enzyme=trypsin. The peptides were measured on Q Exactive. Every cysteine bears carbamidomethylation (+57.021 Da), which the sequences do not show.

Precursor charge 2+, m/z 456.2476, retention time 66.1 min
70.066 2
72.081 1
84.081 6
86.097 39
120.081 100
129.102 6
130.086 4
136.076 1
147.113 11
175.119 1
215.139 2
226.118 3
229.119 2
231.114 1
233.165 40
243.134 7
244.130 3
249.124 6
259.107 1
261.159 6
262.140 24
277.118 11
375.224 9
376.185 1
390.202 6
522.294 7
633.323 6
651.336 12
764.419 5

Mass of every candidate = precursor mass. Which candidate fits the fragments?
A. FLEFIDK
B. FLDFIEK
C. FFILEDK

Answer: A, FLEFIDK. How many b and y ions match? 8 for A, 5 for B and 3 for C.

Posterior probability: 0.99
Fragment matches: 147.113 is y1, 262.140 is y2, 375.224 is y3, 522.294 is y4, 651.336 is y5, 764.419 is y6, 261.159 is b2, 390.202 is b3, 129.102 is y1-18, 130.086 is y1-17, 244.130 is y2-18, 633.323 is y5-18, 233.165 is a2, 215.139 is int(LE-28), 229.119 is int(ID), 243.134 is int(LE), 249.124 is int(EF-28), 259.107 is int(EF-18), 277.118 is int(EF), 376.185 is int(FID), 84.081 is immonium K-17, 86.097 is immonium L/I, 120.081 is immonium F